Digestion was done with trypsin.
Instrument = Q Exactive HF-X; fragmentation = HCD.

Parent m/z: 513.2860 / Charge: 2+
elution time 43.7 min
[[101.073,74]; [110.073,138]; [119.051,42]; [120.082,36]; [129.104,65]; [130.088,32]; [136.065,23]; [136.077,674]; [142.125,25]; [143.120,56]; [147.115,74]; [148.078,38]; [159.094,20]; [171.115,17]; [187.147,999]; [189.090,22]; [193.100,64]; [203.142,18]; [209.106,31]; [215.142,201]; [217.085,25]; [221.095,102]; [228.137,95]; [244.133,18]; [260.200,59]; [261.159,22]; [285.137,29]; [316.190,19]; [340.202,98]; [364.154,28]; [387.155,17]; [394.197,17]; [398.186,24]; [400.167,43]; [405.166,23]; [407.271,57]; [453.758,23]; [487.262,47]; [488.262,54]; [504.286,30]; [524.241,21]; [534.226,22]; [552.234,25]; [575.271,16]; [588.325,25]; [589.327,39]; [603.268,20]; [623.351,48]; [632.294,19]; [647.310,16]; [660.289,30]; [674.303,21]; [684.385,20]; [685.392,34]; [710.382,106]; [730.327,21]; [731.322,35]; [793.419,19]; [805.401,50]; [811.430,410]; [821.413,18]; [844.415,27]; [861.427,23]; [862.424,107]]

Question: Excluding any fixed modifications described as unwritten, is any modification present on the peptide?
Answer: No, nothing to report.

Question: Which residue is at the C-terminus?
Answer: Lysine (K).

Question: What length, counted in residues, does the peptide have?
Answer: Length: 9 residues.

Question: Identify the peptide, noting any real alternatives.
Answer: TLTSSEFLK - very strong

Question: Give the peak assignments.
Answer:
| m/z | ion |
|---|---|
| 120.082 | imm F |
| 129.104 | y1-H2O |
| 130.088 | y1-NH3 |
| 147.115 | y1 |
| 187.147 | a2 |
| 189.090 | internal-TS |
| 215.142 | b2 |
| 217.085 | internal-SE |
| 260.200 | y2 |
| 316.190 | b3 |
| 364.154 | internal-SEF |
| 405.166 | internal-TSSE |
| 407.271 | y3 |
| 453.758 | y8-H2O++ |
| 504.286 | precursor-H2O++ |
| 623.351 | y5 |
| 710.382 | y6 |
| 793.419 | y7-H2O |
| 811.430 | y7 |

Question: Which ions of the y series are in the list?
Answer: y1, y2, y3, y5, y6 and y7.

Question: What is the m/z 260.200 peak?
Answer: The annotation at m/z 260.200 is y2, which stands for the last 2 residues (LK), charge 1+.

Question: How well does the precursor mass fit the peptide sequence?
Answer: The deviation from the calculated m/z of 513.2793 is +13.0 ppm.